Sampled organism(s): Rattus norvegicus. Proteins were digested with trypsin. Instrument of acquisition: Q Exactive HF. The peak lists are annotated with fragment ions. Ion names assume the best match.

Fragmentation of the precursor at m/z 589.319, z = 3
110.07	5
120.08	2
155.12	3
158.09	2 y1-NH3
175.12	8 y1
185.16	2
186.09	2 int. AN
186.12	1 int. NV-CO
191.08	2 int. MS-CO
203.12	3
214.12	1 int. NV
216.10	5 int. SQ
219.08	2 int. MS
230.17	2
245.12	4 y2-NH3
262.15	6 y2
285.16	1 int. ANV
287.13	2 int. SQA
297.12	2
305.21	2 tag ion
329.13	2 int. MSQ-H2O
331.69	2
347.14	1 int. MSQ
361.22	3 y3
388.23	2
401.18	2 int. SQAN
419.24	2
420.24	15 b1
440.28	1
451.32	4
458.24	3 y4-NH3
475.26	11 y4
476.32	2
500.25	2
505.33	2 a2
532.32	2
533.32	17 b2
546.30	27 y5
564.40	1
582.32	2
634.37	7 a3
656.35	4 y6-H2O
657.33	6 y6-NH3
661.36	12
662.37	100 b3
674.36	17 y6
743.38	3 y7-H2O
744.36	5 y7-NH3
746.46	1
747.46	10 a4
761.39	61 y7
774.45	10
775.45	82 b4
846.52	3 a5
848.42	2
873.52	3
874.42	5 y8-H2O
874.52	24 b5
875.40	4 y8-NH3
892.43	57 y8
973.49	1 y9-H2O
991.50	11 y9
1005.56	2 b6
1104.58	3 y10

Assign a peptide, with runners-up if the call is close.
1) [+304.2071]-DIELVMSQANVSR, probability 99%

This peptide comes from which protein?
Nascent polypeptide associated complex subunit alpha (Naca, M0R9L0), residues 2128 to 2140; the same sequence is also encoded elsewhere (other genes: 1).